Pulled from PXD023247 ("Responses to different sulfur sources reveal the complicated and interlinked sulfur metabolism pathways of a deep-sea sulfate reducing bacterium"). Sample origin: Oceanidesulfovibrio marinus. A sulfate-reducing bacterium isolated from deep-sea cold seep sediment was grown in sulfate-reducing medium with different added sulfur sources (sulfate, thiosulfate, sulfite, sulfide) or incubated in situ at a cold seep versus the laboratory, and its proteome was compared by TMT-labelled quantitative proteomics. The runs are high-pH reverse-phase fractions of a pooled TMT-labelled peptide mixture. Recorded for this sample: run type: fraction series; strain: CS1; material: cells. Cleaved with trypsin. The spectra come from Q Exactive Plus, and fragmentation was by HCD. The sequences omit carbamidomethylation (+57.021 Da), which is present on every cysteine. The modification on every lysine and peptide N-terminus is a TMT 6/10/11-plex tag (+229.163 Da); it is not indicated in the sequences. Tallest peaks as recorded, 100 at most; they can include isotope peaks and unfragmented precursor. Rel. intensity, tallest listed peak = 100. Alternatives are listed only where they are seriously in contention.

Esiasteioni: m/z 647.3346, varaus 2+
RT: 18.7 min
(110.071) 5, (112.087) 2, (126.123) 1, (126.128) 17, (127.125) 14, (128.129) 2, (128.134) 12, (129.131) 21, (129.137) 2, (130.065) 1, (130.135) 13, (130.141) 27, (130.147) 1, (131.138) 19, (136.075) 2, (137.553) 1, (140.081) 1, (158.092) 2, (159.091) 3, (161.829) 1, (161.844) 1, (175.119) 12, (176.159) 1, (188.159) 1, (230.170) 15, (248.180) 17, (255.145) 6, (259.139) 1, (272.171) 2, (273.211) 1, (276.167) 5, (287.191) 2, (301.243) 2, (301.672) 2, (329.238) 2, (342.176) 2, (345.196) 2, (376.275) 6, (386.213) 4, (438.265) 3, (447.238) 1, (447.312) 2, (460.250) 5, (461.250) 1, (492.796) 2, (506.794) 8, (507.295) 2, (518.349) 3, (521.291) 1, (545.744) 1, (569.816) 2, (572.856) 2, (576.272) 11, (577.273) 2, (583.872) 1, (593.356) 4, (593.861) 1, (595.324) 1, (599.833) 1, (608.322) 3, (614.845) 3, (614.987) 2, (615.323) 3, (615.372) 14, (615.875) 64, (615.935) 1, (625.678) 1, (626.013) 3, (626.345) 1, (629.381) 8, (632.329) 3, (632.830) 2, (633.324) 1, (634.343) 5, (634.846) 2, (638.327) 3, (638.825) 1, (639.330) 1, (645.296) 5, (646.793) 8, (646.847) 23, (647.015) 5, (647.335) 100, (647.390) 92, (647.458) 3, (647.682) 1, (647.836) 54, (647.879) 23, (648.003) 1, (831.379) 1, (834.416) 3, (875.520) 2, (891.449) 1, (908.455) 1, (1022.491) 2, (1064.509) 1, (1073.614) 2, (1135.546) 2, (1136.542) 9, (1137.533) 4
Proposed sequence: GSFSPETSPR - 0.90
Modifications: only the fixed ones; Molecular formula: C53[13C]4H89N14[15N]O19; Monoisotopic mass: 1292.6564 Da; Precursor mass error: -1.3 ppm; Intensity explained: 39%; Bonds covered: 6 of 9; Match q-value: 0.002; Organism: Oceanidesulfovibrio marinus; Measured neutral mass: 1292.655 Da; Residues the ladder does not order: S2-F3, P5-E6, T7-S8
Ion assignments: p(2+) at 647.335; reporter at 130.141; reporter at 129.131; reporter at 131.138; reporter at 126.128; intact tag at 230.170; reporter at 127.125; reporter at 130.135; y(1) at 175.119; reporter at 128.134; y(2)-NH3 at 255.145; y(4) at 460.250; b(4) at 608.322; b(6) at 834.416; p-H2O(2+) at 638.327; y(1)-NH3 at 158.092; R-NH3 immonium at 112.087; y(2) at 272.171; b(1) at 287.191; y(3)-NH3 at 342.176; reporter at 128.129; reporter at 129.137; b(8) at 1022.491; p-H2O(2+) iso2 at 639.330; b(3) at 521.291; reporter at 126.123; y(4) iso1 at 461.250; reporter at 130.147; p-H2O(2+) iso1 at 638.825